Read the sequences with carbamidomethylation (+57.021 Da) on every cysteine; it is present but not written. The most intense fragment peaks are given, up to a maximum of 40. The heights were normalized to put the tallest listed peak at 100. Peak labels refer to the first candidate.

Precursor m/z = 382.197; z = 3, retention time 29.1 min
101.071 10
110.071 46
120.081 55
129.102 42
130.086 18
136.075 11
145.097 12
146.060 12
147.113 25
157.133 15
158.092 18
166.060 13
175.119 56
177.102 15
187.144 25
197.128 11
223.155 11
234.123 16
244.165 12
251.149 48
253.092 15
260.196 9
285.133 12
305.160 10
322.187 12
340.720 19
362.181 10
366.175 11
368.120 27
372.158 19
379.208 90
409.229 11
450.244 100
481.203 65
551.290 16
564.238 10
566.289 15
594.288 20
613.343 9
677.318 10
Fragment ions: 175.119 is y1 +R, 322.187 is y2 +F, 379.208 is y3 +G, 450.244 is y4 +A, 551.290 is y5 +T, 251.149 is b2 +LH, 366.175 is b3 +D, 481.203 is b4 +D, 594.288 is b5 +L, 158.092 is y1-17, 305.160 is y2-17, 362.181 is y3-17, 677.318 is b6-18, 223.155 is a2, 566.289 is a5, 253.092 is int(HD), 368.120 is int(HDD), 110.071 is immonium H, 120.081 is immonium F
Leading candidate: LHDDLTAGFR (very high)
Modifications: none
Molecular formula: C50H77N15O16
Explained intensity: 66%
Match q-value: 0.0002
Residues the ladder does not order: L1-H2

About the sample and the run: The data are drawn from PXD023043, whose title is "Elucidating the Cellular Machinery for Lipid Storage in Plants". The sample was prepared from Nicotiana benthamiana. Conditions of this sample: material: leaf GFP affinity capture eluate; extract: GFP-Trap pull-down, in-gel trypsin digest. The sample was digested using trypsin. MS used: Q Exactive.